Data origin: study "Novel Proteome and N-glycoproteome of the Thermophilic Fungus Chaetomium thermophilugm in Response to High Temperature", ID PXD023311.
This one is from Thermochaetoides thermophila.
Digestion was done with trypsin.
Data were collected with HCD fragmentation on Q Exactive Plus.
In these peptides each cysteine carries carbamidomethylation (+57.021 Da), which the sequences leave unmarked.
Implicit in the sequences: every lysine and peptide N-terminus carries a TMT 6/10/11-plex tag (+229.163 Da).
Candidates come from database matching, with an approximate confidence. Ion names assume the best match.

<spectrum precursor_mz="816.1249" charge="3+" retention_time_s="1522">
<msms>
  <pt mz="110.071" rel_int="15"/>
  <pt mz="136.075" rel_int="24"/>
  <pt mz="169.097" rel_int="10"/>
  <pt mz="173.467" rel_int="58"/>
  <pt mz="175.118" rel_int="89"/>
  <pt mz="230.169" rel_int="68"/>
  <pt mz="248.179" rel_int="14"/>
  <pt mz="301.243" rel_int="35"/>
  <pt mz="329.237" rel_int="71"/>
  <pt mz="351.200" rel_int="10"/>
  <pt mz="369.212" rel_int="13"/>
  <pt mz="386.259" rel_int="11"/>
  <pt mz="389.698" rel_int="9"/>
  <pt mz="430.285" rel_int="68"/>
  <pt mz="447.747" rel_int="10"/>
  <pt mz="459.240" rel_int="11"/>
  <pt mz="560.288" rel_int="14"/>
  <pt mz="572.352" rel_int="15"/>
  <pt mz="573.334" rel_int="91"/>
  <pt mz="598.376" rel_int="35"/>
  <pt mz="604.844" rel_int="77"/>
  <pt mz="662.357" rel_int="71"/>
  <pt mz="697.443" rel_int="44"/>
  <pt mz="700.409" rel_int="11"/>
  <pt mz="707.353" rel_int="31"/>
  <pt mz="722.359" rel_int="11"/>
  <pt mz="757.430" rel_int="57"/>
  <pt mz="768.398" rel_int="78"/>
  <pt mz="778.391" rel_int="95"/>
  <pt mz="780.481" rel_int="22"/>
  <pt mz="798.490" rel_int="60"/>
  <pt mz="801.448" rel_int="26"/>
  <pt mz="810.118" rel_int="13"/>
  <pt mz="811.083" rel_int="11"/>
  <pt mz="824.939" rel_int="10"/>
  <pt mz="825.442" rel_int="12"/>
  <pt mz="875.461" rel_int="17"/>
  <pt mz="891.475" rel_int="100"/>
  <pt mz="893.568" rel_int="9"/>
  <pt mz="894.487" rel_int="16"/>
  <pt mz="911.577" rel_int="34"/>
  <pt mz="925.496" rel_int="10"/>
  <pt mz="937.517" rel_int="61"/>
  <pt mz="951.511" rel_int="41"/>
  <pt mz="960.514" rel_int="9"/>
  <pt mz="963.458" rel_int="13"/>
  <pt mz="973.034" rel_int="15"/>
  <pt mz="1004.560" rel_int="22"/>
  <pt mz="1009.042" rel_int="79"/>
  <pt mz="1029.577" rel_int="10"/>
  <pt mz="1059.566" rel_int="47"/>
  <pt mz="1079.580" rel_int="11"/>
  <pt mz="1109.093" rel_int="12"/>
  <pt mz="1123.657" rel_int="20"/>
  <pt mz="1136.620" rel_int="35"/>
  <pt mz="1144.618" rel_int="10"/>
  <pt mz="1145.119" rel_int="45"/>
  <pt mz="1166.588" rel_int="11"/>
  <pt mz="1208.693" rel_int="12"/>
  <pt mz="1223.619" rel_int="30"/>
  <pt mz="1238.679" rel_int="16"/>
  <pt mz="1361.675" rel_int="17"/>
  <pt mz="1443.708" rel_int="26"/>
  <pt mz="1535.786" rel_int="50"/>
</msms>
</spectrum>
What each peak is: 175.118 -> y1 +R, 573.334 -> y5, 604.844 -> y8 2+ +KYD, 662.357 -> y9 2+ +D, 1535.786 -> y11 +PD, 768.398 -> y11 2+, 824.939 -> y12 2+ +I, 875.461 -> y13 2+ +T, 960.514 -> y15 2+ +AV, 1009.042 -> y16 2+ +P, 1059.566 -> y17 2+ +T, 329.237 -> b1 +V, 430.285 -> b2 +T, 598.376 -> b4 +PA, 697.443 -> b5 +V, 798.490 -> b6 +T, 911.577 -> b7 +I, 1123.657 -> b9 +PD, 1238.679 -> b10 +D, 937.517 -> b13 2+ +KYD, 973.034 -> b14 2+ +A, 1029.577 -> b15 2+ +L, 1136.620 -> b17 2+ +VN(deam), 951.511 -> y15-H2O 2+, 780.481 -> b6-H2O, 893.568 -> b7-H2O, 301.243 -> a1, 810.118 -> parent-H2O 3+, 169.097 -> int PA, 369.212 -> int TPAV, 963.458 -> int PDDKYD, 136.075 -> immonium Y, 230.169 -> intact tag, 825.442 -> y12 2+ iso1
Putative IDs:
1. VTPAVTIPDDKYDALVN(deam)R, probability 98%
Chemical formula: C104[13C]8H182N24[15N]2O34; Calculated monoisotopic mass: 2445.3521 Da; Explained intensity: 65%; Bond coverage: 13 of 17; Protein's organism: Chaetomium thermophilum; Order not shown by the fragments: P8-D9, K11-D13, V16-N17